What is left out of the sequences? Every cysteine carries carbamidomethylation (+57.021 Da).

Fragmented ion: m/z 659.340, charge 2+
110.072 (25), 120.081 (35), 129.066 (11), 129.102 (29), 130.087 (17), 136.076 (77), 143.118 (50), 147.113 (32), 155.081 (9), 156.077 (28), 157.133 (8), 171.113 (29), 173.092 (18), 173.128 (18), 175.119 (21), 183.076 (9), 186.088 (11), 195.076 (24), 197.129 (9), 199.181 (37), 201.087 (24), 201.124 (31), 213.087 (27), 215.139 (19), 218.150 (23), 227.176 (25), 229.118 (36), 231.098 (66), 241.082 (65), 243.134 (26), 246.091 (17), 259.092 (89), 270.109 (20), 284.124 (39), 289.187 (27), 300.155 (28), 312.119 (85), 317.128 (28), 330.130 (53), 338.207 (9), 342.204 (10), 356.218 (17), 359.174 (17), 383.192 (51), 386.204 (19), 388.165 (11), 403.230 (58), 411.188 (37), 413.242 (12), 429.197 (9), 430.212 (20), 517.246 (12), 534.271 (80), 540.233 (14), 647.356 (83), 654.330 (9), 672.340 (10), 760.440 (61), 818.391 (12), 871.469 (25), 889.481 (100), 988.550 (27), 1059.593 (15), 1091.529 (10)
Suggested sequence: EEAVEIIMNAAK - secure
Modifications: none
Molecular formula: C56H96N14O20S
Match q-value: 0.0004
Order not shown by the fragments: none
Peak identities: y(1)-18 (129.102); y(1)-17 (130.087); internal AV-28 (143.118); y(1) (147.113); internal AV (171.113); internal EA-28 (173.092); internal EA-18 (183.076); internal NA (186.088); internal II-28 (199.181); internal EA (201.087); y(2)-17 (201.124); internal EI-28 (215.139); y(2) (218.150); internal II (227.176); internal VE (229.118); a(2) (231.098); b(2)-18 (241.082); internal EI (243.134); internal MN (246.091); b(2) (259.092); y(3) (289.187); internal EAV (300.155); b(3)-18 (312.119); internal MNA (317.128); b(3) (330.130); internal EII-18 (338.207); internal VEI (342.204); internal EII (356.218); internal IMN (359.174); y(4)-17 (386.204); internal MNAA (388.165); y(4) (403.230); b(4)-18 (411.188); internal AVEI (413.242); b(4) (429.197); internal IMNA (430.212); y(5)-17 (517.246); y(5) (534.271); b(5)-18 (540.233); y(6) (647.356); y(7) (760.440); y(8)-18 (871.469); y(8) (889.481); y(9) (988.550); y(10) (1059.593)

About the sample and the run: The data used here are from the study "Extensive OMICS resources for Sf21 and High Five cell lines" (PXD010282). Species in the dataset: Spodoptera frugiperda and Trichoplusia ni. The sample: strain: Sf21; material: cells; extract: tryptic peptides, high pH reversed-phase prefractionated; method: MaxQuant Andromeda peak list, HCD FTMS. The protease here was trypsin. Processing: isotope clusters collapsed and converted to charge 1; other peaks left as measured.